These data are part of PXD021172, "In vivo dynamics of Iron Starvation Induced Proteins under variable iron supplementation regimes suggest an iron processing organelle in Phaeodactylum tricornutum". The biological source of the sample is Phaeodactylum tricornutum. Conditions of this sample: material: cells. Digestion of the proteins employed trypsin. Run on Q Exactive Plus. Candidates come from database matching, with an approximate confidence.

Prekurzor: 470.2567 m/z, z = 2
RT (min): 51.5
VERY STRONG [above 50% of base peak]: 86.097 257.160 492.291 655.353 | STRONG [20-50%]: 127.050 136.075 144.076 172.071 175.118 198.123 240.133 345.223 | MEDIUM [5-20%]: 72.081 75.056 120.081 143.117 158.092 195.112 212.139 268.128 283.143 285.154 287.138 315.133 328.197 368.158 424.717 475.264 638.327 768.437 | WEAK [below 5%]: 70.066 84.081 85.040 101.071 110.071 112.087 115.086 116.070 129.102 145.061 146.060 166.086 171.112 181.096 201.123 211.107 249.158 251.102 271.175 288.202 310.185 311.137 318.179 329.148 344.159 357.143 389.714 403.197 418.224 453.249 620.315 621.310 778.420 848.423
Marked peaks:
mz,ion
86.097,Imm-L/I
112.087,Imm-R-17
120.081,Imm-F
136.075,Imm-Y
143.117,int GI-28
144.076,a1
158.092,y1-17
171.112,int GI
172.071,b1
175.118,y1
257.160,a2
268.128,b2-17
271.175,y2-17
283.143,int YF-28
285.154,b2
288.202,y2
311.137,int YF
318.179,int FGI
328.197,y3-17
345.223,y3
368.158,int YFG
475.264,y4-17
492.291,y4
638.327,y5-17
655.353,y5
768.437,y6
Best hit: (+57.02)-NLYFGIR - probable
Mods: carbamidomethylation on the N-terminus
Monoisotopic mass: 938.4974 Da
Explained intensity: 71%
Cleavages seen: 6 of 6
Species: Phaeodactylum tricornutum
Neutral mass: 938.499 Da
Order taken from the database: none